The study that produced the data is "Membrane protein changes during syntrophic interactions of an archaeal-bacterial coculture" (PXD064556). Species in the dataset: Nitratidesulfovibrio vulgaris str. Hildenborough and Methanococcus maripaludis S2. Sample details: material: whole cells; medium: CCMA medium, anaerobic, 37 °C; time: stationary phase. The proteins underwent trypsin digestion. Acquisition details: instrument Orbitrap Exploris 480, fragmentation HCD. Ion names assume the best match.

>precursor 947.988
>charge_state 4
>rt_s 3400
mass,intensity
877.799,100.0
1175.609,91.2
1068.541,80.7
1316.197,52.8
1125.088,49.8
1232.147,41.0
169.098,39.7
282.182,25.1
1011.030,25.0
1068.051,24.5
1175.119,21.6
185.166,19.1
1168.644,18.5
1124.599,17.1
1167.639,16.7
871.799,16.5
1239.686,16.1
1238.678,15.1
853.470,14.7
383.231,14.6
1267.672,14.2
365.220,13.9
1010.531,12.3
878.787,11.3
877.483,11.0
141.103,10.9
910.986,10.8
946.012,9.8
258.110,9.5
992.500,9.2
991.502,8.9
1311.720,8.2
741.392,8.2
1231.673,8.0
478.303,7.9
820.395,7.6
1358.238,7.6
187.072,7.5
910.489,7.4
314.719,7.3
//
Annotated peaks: 991.502 y9 | 1010.531 b11-H2O | 741.392 b16-H2O 2+ | 1068.051 b23-H2O 2+ | 992.500 y9 isotope
Candidates, best first:
1. AGLATKAQAESALDATIAVLADAMAAGESVTFTGFGSFK, probability 0.60
2. something unlisted, probability 0.40